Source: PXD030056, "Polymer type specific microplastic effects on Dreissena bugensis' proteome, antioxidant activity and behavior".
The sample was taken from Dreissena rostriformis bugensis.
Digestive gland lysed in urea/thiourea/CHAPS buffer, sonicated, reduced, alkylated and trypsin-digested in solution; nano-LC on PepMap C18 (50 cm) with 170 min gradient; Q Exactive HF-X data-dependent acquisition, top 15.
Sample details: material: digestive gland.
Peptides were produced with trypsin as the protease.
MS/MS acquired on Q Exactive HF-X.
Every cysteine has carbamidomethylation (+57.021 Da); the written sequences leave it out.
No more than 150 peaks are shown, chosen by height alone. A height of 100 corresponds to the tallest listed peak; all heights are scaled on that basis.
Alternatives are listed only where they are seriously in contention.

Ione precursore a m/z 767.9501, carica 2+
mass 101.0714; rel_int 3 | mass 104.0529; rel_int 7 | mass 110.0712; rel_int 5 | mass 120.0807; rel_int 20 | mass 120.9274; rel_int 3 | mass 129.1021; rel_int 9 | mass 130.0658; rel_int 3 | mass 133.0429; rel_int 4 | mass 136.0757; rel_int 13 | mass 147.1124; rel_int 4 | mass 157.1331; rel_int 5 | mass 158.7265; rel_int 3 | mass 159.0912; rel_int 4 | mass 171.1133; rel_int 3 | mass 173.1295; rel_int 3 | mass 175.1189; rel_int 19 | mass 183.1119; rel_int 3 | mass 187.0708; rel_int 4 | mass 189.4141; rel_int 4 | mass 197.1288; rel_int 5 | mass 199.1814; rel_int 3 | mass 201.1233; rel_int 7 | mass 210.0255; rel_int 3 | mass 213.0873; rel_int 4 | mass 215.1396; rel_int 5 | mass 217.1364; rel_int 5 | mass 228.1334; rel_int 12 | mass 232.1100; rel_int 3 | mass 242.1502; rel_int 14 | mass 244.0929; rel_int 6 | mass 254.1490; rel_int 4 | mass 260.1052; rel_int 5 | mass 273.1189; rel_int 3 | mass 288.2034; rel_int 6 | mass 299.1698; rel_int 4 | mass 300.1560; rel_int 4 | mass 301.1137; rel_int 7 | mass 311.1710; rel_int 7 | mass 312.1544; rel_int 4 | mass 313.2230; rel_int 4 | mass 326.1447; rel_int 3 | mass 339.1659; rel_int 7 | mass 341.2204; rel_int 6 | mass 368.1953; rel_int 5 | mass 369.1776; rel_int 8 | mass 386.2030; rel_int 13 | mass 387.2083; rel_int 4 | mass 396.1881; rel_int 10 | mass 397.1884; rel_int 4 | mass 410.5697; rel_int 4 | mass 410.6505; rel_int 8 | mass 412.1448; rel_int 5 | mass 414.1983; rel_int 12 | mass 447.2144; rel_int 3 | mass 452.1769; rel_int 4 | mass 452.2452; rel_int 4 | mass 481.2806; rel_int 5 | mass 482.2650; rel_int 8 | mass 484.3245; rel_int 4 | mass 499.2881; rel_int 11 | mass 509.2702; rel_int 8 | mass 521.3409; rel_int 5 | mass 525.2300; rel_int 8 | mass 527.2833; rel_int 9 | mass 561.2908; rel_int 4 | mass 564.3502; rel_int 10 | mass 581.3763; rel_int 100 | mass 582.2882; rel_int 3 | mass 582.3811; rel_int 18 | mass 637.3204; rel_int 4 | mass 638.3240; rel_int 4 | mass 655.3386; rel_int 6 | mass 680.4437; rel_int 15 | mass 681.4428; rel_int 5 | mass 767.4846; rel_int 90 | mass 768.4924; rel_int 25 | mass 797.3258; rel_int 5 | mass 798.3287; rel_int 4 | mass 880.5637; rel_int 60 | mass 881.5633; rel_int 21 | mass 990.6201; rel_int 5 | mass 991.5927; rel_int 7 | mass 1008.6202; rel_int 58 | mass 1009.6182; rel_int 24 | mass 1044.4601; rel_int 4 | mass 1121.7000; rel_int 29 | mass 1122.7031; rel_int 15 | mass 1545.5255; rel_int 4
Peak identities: y1 +R 175.1189; y2 +L 288.2034; y4 +PV 484.3245; y5 +P 581.3763; y6 +V 680.4437; y8 +IS 880.5637; y9 +Q 1008.6202; y10 +L 1121.7000; b2 +GE 187.0708; b3 +G 244.0929; b4 +G 301.1137; b5 +L 414.1983; b6 +L 527.2833; b7 +Q 655.3386; y5-NH3 564.3502; y9-H2O 990.6201; y9-NH3 991.5927; b5-H2O 396.1881; b6-H2O 509.2702; a4 273.1189; a5 386.2030; a6 499.2881; int. GL 171.1133; int. IS-CO 173.1295; int. IS-H2O 183.1119; int. VP 197.1288; int. IS 201.1233; int. GGL 228.1334; int. LQ 242.1502; int. GGLL 341.2204; imm(Q) 101.0714; a5+i 387.2083; b5-H2O+i 397.1884; y5+i 582.3811; y6+i 681.4428; y8+i 881.5633; y9+i 1009.6182; y10+i 1122.7031
Hits:
1. GEGGLLQISVPPVLR, probability 99%
Mods: none
Share of listed intensity explained: 60%
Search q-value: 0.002
Source protein: Uncharacterized protein (DPMN_059409, A0A9D4C424)